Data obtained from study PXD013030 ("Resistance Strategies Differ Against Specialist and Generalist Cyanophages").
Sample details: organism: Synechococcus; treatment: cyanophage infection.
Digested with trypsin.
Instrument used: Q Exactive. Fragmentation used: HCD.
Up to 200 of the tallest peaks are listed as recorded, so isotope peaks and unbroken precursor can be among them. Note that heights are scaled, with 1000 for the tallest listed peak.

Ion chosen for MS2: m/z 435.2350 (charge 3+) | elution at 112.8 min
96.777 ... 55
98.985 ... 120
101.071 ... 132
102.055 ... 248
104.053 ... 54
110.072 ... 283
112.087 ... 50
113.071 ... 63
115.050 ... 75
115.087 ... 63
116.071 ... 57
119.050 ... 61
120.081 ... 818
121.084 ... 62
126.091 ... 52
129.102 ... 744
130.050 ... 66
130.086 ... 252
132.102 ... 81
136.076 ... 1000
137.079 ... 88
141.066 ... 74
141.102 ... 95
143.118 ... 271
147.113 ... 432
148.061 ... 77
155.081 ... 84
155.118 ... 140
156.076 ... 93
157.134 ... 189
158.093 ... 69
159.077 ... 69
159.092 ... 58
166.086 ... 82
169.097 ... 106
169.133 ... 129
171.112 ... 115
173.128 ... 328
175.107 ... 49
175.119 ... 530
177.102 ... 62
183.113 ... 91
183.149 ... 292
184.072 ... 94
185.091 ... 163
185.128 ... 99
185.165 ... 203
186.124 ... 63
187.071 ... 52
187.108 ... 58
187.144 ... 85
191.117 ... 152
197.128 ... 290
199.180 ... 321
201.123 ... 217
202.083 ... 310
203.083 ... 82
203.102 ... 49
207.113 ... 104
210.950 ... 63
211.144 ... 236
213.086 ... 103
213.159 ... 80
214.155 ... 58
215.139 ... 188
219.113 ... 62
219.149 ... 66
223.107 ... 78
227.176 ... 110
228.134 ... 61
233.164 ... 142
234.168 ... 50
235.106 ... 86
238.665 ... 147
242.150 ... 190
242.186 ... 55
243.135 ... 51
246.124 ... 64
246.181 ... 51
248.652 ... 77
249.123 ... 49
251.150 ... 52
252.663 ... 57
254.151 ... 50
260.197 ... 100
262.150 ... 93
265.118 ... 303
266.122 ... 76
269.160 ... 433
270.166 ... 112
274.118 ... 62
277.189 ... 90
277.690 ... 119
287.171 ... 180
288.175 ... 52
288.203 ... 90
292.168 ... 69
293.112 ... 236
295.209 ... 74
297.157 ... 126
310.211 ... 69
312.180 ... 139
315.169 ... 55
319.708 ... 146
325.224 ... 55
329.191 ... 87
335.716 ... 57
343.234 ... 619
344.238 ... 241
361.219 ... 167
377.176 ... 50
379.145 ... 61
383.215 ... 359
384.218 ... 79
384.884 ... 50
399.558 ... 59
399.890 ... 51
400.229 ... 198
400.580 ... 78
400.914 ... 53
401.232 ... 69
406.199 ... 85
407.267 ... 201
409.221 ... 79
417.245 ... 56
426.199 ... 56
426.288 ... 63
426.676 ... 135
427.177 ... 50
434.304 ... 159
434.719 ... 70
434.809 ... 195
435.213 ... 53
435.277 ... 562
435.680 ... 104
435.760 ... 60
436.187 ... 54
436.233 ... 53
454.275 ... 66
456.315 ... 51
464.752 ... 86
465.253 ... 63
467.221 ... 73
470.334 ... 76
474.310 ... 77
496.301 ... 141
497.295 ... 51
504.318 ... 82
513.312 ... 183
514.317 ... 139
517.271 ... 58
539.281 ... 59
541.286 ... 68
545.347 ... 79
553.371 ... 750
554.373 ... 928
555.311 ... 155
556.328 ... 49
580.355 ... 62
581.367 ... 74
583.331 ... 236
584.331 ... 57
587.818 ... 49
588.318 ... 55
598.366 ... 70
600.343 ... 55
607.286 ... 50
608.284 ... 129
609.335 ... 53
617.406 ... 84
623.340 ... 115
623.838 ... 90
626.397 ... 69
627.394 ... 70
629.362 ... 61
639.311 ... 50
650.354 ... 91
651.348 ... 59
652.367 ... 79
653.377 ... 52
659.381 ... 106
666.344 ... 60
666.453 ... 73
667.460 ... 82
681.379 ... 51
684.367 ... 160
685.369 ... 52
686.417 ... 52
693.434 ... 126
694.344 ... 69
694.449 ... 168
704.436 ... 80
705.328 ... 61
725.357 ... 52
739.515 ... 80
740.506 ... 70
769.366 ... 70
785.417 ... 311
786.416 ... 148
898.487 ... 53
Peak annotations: nothing assigned
Peptide: unassigned
Neutral mass: 1302.683 Da